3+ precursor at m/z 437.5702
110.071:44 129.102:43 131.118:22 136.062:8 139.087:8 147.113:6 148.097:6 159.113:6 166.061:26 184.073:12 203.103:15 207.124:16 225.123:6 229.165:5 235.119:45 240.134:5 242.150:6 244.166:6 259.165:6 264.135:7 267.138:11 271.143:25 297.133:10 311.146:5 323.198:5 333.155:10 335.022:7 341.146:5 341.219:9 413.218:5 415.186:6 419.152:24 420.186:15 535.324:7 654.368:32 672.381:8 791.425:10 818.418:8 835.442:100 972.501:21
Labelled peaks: y7 = 835.442; y8 +H = 972.501; b2 +IQ = 242.150; y7-NH3 = 818.418; b2-NH3 = 225.123; internal PRTGNK = 654.368; immonium H = 110.071
Possible identities:
1. IQPHPRTGNKY (0.90)
Modifications: none
Theoretical neutral mass: 1309.6891 Da
Precursor error: -0.3 ppm
Matched intensity: 35%
Bonds covered: 3 of 10
Protein match: Bifunctional glutamate/proline--tRNA ligase (EPRS1, P07814)

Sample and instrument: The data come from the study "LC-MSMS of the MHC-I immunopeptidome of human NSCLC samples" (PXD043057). The sample derives from Homo sapiens. Recorded for this sample: material: lung tumor tissue; clinical group: non-small cell lung carcinoma; extract: MHC class I immunoprecipitation (W6/32), eluted peptides. No protease was added before measurement. The spectra were recorded on orbitrap.